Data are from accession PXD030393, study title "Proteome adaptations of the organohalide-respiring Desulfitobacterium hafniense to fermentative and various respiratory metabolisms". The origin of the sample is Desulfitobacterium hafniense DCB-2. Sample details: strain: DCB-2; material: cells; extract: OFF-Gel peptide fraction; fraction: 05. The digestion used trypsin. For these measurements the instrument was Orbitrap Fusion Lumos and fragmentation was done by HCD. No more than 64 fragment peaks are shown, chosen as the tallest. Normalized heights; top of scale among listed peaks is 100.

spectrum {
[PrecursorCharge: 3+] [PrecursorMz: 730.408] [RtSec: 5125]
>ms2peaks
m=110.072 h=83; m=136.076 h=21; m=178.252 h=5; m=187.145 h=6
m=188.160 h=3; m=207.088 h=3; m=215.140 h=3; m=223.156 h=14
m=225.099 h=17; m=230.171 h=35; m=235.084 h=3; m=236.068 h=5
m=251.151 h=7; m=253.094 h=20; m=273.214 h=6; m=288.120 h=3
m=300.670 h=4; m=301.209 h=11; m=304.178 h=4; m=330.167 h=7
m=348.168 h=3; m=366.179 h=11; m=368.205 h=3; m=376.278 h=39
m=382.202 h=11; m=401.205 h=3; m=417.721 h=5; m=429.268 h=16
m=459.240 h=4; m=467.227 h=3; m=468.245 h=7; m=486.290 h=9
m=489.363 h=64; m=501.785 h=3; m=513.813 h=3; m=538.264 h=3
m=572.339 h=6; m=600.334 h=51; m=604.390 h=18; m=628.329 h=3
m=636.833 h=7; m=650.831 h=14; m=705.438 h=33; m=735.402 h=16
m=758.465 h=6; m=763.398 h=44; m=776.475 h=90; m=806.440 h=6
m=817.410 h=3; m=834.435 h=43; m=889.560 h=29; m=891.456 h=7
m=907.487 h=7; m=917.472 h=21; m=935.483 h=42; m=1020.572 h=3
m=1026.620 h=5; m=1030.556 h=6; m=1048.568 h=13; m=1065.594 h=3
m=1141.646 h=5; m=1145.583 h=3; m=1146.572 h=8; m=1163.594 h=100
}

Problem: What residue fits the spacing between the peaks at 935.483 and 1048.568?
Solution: Peak-to-peak difference 113.085; matches leucine or isoleucine (L/I), residue mass 113.084.

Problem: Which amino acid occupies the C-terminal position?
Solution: Lysine, written K.

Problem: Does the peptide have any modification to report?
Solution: Yes, a TMT 6/10/11-plex tag on the N-terminus and a TMT 6/10/11-plex tag on K16.

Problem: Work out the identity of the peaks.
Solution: 110.072 is immonium H | 136.076 is immonium Y | 187.145 is internal TI-CO | 215.140 is internal TI | 223.156 is internal HI-CO | 225.099 is internal DH-CO | 230.171 is cleaved tag | 251.151 is internal HI | 253.094 is internal DH | 273.214 is a1 | 288.120 is internal ATD | 301.209 is b1 | 330.167 is internal TID | 366.179 is internal IDH | 376.278 is y1 | 401.205 is internal ATID | 429.268 is b2 | 467.227 is internal TIDH | 486.290 is b3 | 489.363 is y2 | 513.813 is y7++ | 572.339 is a4 | 600.334 is b4 | 604.390 is y3 | 650.831 is b10++ | 705.438 is y4 | 735.402 is a5 | 758.465 is y5-H2O | 763.398 is b5 | 776.475 is y5 | 806.440 is a6 | 817.410 is b6-NH3 | 834.435 is b6 | 889.560 is y6 | 907.487 is a7 | 917.472 is b7-H2O | 935.483 is b7 | 1020.572 is a8 | 1026.620 is y7 | 1030.556 is b8-H2O | 1048.568 is b8 | 1141.646 is y8 | 1145.583 is b9-H2O | 1146.572 is b9-NH3 | 1163.594 is b9

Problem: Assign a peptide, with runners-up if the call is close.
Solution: (+229.16)-AQGNYATIDHIATDIK(+229.16), probability 99%

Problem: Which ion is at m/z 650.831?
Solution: The peak at m/z 650.831 belongs to b10++, i.e. the first 10 residues (AQGNYATIDH), charge 2+.

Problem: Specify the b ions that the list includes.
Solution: b1, b2, b3, b4, b5, b6, b7, b8, b9 and b10.

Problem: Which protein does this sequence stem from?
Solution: Coenzyme F420:L-glutamate ligase-like domain-containing protein (Dhaf_4913, B8G0H1), residues 58 to 73.

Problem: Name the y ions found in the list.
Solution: y1, y2, y3, y4, y5, y6, y7 and y8.